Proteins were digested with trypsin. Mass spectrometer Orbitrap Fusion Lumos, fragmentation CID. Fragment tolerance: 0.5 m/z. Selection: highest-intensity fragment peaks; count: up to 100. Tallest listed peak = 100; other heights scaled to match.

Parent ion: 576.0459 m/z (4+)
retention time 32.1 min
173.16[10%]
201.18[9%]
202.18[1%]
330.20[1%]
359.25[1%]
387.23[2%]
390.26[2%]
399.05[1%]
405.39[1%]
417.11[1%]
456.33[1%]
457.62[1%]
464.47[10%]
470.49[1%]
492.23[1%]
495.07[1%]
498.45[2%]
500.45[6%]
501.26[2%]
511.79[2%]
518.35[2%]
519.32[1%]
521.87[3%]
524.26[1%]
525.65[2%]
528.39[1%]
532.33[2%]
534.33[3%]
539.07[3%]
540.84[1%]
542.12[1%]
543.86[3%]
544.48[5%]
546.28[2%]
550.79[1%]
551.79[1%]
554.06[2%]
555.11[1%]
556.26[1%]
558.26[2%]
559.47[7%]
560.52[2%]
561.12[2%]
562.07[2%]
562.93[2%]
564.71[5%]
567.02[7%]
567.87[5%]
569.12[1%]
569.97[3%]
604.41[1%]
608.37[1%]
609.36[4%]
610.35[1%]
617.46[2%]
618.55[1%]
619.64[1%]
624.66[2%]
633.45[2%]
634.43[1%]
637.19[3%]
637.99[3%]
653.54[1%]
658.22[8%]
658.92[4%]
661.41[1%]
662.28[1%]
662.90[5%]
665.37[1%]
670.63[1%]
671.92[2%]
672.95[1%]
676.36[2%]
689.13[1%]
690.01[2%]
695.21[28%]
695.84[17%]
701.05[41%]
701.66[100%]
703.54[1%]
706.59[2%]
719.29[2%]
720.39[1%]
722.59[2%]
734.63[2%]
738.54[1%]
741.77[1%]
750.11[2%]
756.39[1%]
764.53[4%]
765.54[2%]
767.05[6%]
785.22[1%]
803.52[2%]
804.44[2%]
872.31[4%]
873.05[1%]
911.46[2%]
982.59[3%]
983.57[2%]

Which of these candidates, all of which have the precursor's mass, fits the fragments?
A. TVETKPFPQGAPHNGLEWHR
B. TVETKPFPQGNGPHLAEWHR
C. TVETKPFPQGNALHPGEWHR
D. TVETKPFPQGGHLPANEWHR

The answer is A.

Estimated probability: 99%
Peak identities: 173.16 -> a2 | 201.18 -> b2 | 464.47 -> b13³⁺ | 559.47 -> b5 | 560.52 -> b5 iso1 | 658.22 -> y17³⁺ or b18-H2O³⁺ | 695.84 -> b13²⁺ | 701.66 -> y12²⁺ | 803.52 -> b7